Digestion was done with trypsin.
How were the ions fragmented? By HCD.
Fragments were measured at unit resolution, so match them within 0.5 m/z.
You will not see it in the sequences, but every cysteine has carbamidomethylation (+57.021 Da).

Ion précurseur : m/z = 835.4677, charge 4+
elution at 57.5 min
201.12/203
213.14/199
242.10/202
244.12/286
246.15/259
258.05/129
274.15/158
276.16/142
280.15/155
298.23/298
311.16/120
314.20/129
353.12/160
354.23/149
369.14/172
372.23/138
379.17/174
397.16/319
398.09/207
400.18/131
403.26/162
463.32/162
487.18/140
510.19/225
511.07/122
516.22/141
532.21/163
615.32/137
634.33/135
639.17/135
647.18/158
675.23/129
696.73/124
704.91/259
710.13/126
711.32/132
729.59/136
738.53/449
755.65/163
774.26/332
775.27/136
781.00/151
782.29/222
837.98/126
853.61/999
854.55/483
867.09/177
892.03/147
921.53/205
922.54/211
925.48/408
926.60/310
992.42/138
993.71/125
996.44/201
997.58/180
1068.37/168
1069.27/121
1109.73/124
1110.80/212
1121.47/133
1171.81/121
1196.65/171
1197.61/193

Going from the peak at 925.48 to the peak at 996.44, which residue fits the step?
That is a gap of 70.96, so it matches alanine (A) (residue mass 71.04).

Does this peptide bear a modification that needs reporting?
Yes - oxidation on M4.

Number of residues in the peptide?
Number of residues: 31.

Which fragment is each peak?
y3	403.26
y4	516.22
y5	615.32
y8	925.48
y8++	463.32
y9	996.44
y11	1196.65
y16++	853.61
y21++	1109.73
b2	242.10
b5++	274.15
b6	675.23
b7	774.26
b8	921.53
b9	992.42
b10	1121.47
y2-NH3	258.05
b7 iso1	775.27
y8 iso1	926.60

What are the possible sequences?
{"KIGM(ox)TQVFAENGDLIPVTVIEAAPNVVLQKK": "99%"}

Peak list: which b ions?
b2, b5, b6, b7, b8, b9 and b10.

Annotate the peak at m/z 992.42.
The ion b9 accounts for m/z 992.42: the first 9 residues (KIGMTQVFA), charge 1+.

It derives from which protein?
Large ribosomal subunit protein uL3 (rplC, P42920), residues 9 to 39.

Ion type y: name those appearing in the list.
y3, y4, y5, y8, y9, y11, y16 and y21.